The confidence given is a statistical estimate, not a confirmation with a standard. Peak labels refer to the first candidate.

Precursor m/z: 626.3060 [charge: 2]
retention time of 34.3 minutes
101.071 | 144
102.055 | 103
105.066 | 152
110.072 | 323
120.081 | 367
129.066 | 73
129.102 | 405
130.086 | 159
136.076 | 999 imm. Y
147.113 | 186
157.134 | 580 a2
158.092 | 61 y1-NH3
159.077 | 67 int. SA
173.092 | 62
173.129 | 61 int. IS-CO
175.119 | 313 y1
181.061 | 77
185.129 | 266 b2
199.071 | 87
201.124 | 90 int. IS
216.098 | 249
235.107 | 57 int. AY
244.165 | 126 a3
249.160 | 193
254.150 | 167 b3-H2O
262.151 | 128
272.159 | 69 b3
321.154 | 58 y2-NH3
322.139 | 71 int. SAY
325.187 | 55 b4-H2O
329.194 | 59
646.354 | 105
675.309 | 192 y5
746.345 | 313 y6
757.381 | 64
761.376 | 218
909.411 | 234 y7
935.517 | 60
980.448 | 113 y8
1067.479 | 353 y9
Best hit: AISAYASSYYR
Probability correct: 99%
Chemical formula: C57H82N14O18
Monoisotopic mass: 1250.5932 Da
Mass error: +3.4 ppm
Explained intensity: 57%
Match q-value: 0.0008
Termini: one end was not made by the enzyme

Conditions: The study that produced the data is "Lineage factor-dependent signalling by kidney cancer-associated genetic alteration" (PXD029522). The sample is from Homo sapiens. Sample details: material: cells; health: clear cell renal cell carcinoma; treatment: anti-HIF2A pull-down. The digest was prepared with trypsin. Instrument: Q Exactive, HCD.